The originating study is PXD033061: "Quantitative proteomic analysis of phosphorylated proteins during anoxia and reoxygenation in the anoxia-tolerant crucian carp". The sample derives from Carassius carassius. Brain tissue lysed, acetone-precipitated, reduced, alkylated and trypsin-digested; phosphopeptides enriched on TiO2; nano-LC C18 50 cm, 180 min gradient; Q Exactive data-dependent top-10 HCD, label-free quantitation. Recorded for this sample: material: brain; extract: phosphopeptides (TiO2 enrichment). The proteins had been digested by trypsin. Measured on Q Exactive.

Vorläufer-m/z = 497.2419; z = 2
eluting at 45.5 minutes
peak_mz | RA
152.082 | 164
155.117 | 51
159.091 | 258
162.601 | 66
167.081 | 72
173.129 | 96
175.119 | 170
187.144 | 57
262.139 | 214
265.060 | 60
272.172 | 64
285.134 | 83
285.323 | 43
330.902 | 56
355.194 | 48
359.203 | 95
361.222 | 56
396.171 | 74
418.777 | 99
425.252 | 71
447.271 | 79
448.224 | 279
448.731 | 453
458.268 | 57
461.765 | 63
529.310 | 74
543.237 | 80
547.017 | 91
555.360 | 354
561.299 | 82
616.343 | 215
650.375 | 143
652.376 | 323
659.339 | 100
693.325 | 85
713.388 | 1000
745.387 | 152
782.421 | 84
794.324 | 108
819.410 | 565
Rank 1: S(+79.97)IPSAVPSR
How sure: very high
PTMs: phosphorylation on S1; Monoisotopic mass: 992.4692 Da; Precursor mass error: +0.0 ppm; Bonds covered: 6 of 8; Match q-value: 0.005; Residues whose order the peaks leave open: S1-I2, P7-S8
Interpreted peaks:
| m/z | ion |
|---|---|
| 175.12 | y1 |
| 355.19 | int(PSAV) |
| 359.20 | y3 |
| 458.27 | y4 |
| 529.31 | y5 |
| 616.34 | y6 |
| 713.39 | y7 |